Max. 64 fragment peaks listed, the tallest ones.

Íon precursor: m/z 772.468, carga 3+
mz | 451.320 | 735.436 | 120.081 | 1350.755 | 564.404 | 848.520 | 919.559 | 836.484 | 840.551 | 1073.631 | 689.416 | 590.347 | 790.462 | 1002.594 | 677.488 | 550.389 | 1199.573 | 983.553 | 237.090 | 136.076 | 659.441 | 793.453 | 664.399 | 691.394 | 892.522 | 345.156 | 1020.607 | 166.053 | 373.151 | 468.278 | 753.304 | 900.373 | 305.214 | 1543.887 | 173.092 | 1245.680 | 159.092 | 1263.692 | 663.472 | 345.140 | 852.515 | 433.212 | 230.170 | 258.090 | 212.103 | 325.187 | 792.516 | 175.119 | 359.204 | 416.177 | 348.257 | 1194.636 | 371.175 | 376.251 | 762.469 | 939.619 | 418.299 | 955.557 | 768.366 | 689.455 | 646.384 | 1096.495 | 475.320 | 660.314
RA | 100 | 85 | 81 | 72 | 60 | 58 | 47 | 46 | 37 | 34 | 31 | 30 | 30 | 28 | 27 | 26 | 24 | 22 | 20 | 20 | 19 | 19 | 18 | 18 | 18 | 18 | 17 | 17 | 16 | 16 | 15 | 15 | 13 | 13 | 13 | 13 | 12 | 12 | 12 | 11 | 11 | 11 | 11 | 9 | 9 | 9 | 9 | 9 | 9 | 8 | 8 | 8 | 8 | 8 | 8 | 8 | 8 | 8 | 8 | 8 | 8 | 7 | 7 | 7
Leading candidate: [TMTpro]-YPVAIATAGDLVYLLK[TMTpro], confident, 99%
Modifications: a TMTpro tag on the N-terminus and a TMTpro tag on K16 | Formula: C98[13C]14H181N19[15N]4O28 | Monoisotopic mass: 2314.3798 Da | Matched intensity: 45% | Bond coverage: 12 of 15 | Protein: F-box/WD repeat-containing protein 8 (Fbxw8, P0DL28) | Residues: 355-370 | Measured neutral mass: 2314.382 Da | Order taken from the database: P2-V3, A8-D10
Peak assignments: {"451.320": "y1", "735.436": "b4", "564.404": "y2", "848.520": "b5", "919.559": "b6", "840.551": "y4", "1073.631": "b8-H2O", "1002.594": "b7-H2O", "677.488": "y3", "136.076": "immonium Y", "664.399": "b3", "1020.607": "b7", "468.278": "b1", "305.214": "tag ion", "173.092": "internal AT", "1245.680": "b10-H2O", "1263.692": "b10", "345.140": "internal TAGD", "939.619": "y5", "646.384": "b3-H2O"}

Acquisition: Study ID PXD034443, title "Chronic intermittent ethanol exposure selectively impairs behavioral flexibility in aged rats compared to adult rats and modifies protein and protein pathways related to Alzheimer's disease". Organism(s): Rattus norvegicus. The sample: material: hippocampus; time: young adult (8 weeks old at start); tmt mix: ethanol gavage and water gavage rats; fraction: 19. The digestion used trypsin. Data acquired on Q Exactive HF.